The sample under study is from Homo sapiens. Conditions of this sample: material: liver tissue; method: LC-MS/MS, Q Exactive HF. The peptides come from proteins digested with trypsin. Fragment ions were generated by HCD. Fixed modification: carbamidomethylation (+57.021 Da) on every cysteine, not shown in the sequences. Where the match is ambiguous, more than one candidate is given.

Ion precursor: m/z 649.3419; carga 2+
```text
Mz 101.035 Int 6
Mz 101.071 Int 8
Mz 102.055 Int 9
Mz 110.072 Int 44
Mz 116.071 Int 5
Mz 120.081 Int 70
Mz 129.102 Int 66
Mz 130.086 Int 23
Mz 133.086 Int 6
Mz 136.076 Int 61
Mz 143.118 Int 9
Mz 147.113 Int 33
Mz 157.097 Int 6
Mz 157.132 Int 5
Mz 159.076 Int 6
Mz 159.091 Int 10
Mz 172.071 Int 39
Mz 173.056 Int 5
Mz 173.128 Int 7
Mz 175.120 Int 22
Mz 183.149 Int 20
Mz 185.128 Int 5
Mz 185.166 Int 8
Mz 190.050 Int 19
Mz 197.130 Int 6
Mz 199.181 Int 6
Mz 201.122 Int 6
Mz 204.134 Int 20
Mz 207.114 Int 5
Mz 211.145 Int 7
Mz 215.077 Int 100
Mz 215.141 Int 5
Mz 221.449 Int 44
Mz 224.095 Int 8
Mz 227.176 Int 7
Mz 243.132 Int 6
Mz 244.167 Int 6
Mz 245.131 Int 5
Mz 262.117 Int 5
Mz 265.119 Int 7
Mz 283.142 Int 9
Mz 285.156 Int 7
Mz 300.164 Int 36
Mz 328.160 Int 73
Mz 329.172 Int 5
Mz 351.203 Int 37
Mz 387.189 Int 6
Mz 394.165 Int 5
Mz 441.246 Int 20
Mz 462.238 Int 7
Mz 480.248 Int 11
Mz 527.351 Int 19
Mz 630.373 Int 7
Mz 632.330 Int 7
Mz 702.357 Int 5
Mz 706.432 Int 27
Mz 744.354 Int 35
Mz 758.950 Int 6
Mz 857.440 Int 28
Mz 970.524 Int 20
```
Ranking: {"[Carbamyl]-GNLLIYTEFGK": "very strong, 99%"}
Modified residues: carbamylation on the N-terminus
Chemical formula: C60H92N14O18
Share of listed intensity explained: 61%
Protein match: Homogentisate 1,2-dioxygenase (HGD, Q93099)
Species: Homo sapiens
Fragment assignments: 101.04 -> b1, 102.06 -> imm E, 120.08 -> imm F, 129.10 -> y1-H2O, 130.09 -> y1-NH3, 136.08 -> imm Y, 147.11 -> y1, 199.18 -> int LL-CO, 204.13 -> y2, 215.08 -> b2, 227.18 -> int LL, 265.12 -> int YT, 300.16 -> a3, 328.16 -> b3, 351.20 -> y3, 441.25 -> b4, 462.24 -> y4-H2O, 480.25 -> y4, 744.35 -> y6, 857.44 -> y7, 970.52 -> y8